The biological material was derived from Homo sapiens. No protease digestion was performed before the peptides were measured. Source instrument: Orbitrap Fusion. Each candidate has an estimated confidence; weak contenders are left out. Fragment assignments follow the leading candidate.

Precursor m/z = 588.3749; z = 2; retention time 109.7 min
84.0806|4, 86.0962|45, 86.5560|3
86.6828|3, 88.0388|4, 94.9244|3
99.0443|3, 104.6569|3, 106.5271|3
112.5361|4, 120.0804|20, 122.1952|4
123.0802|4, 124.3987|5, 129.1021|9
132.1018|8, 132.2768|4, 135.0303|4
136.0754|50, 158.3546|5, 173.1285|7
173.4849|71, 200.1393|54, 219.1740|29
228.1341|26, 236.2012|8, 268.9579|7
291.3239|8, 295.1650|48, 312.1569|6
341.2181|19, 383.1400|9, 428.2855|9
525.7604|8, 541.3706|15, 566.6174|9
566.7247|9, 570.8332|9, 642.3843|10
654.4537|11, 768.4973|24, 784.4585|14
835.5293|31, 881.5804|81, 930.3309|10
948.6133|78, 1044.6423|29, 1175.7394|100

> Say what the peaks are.
84.0806 → immonium K-NH3
86.0962 → immonium L/I
132.1018 → y(1)
136.0754 → immonium Y
200.1393 → a(2)
228.1341 → b(2)
295.1650 → y(2)
341.2181 → b(3)
428.2855 → internal LSKV
768.4973 → b(7)
835.5293 → y(7)
881.5804 → b(8)
948.6133 → y(8)
1044.6423 → b(9)
1175.7394 → p

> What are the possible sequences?
NLLSKVLIYL (confidence 99%)

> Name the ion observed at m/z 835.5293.
Identity of m/z 835.5293: y(7) - the last 7 residues (SKVLIYL), charge 1+.